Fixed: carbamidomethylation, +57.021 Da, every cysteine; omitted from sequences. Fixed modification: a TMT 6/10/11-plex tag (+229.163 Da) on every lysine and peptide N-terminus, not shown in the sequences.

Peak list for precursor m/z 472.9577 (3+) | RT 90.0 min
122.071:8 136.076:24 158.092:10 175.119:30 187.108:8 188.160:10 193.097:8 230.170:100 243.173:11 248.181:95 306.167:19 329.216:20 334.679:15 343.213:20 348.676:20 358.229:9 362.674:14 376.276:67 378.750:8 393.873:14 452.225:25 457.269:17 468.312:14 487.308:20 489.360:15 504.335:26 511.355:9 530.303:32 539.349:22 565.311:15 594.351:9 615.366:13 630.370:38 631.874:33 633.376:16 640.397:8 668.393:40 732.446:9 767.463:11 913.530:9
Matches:
#1 VRAEVEQK | 99%
PTMs: only the fixed ones
Elemental formula: C56[13C]8H111N15[15N]2O18
Intensity explained: 44%
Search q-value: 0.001
Source protein: Cell division cycle and apoptosis regulator protein 1 (CCAR1, Q8IX12)
Position in protein: 1047-1054
Taxon: Homo sapiens
Observed mass: 1415.851 Da
Residues the ladder does not order: V1-R2, A3-E4
Peak identities:
- 376.276: y1
- 504.335: y2
- 633.376: y3
- 732.446: y4
- 243.173: b2 2+
- 343.213: b4 2+
- 913.530: b6
- 457.269: b6 2+
- 487.308: y2-NH3
- 615.366: y3-H2O
- 468.312: b2-NH3
- 539.349: b3-NH3
- 668.393: b4-NH3
- 767.463: b5-NH3
- 230.170: tag ion

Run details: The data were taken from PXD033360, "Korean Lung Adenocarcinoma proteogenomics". The sample originates from Homo sapiens. Sample conditions: material: lung tissue; clinical group: never-smoker lung adenocarcinoma without EGFR or ALK alteration; extract: tryptic peptides, high-pH reversed-phase fraction, global proteome; fraction: 14. Cleavage enzyme: trypsin. For these measurements the instrument was Q Exactive and fragmentation was done by HCD.